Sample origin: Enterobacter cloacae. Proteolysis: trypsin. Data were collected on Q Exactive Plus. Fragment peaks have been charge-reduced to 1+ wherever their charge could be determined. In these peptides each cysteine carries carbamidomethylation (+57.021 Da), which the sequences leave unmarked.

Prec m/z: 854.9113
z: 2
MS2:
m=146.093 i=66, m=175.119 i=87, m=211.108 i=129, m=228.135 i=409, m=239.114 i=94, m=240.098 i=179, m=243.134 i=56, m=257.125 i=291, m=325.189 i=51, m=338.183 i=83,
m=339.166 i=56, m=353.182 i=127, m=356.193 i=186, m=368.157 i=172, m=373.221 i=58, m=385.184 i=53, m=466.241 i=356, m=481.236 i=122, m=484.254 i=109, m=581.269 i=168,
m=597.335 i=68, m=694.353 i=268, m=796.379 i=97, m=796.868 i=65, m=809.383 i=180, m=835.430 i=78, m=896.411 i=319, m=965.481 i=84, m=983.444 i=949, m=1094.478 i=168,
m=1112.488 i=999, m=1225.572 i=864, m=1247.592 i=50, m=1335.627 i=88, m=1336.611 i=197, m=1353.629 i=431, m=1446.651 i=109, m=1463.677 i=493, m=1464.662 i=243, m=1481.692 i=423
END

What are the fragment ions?
y1: 175.119
y2: 338.183
y3: 466.241
y4: 581.269
y5: 694.353
y6: 809.383
y7: 896.411
y8: 983.444
y9: 1112.488
y10: 1225.572
y11: 1353.629
y12: 1481.692
b2: 228.135
b3: 356.193
b4: 484.254
b5: 597.335
y9-H2O: 1094.478
y11-H2O: 1335.627
y11-NH3: 1336.611
y12-H2O: 1463.677
y12-NH3: 1464.662
y13-NH3 2+: 796.868
b2-NH3: 211.108
b3-NH3: 339.166
b7-NH3: 796.379
internal-LE: 243.134
internal-QQ: 257.125
internal-QQQ: 385.184

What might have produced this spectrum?
VQQQLESSDLDQYR
Conf.: confident
Not ruled out: none in contention